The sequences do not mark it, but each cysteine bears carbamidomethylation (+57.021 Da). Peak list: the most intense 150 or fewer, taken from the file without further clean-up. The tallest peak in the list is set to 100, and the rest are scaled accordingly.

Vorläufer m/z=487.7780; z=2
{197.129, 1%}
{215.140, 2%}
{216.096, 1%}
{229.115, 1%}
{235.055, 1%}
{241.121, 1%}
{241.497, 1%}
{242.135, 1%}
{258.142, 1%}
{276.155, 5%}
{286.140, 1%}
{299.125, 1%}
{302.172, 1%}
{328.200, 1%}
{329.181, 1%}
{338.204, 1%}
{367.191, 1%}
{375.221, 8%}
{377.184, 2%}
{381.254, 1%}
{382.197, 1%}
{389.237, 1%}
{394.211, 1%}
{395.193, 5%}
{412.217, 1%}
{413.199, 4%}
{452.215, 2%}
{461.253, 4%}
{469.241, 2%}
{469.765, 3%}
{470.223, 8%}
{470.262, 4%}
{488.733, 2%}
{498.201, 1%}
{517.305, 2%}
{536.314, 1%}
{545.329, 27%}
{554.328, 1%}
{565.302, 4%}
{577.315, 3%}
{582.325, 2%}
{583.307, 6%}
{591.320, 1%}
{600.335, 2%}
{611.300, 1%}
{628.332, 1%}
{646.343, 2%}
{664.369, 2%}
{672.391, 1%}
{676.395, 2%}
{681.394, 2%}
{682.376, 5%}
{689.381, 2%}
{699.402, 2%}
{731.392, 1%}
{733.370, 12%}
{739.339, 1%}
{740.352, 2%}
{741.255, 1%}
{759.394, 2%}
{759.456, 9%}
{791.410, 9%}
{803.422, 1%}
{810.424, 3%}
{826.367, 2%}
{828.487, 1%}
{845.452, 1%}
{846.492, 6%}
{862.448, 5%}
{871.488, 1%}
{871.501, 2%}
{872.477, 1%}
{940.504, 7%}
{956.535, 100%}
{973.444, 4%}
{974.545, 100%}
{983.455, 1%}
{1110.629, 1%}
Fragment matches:
- y2, 276.155
- y3, 375.221
- y5, 545.329
- y6, 759.456
- y7, 846.492
- b2, 216.096
- b5, 600.335
- b6, 699.402
- y2-H2O, 258.142
- y7-H2O, 828.487
- b3-H2O, 412.217
- b3-NH3, 413.199
- b4-H2O, 469.241
- b4-NH3, 470.223
- b5-H2O, 582.325
- b5-NH3, 583.307
- b6-H2O, 681.394
- b6-NH3, 682.376
- p, 974.545
Match: QSK[hydroxyisobutyryl]GLVEK (confidence 90%)
Calculated mass: 973.5444 Da
Error: -3.0 ppm
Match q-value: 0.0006
Organism: Mus musculus
Measured neutral mass: 973.541 Da

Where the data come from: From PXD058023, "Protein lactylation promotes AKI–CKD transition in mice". The sample was prepared from Mus musculus. Digestion of the proteins employed trypsin. Acquisition was done on timsTOF Pro. Charge deconvolution was applied to those fragments whose charge was readable.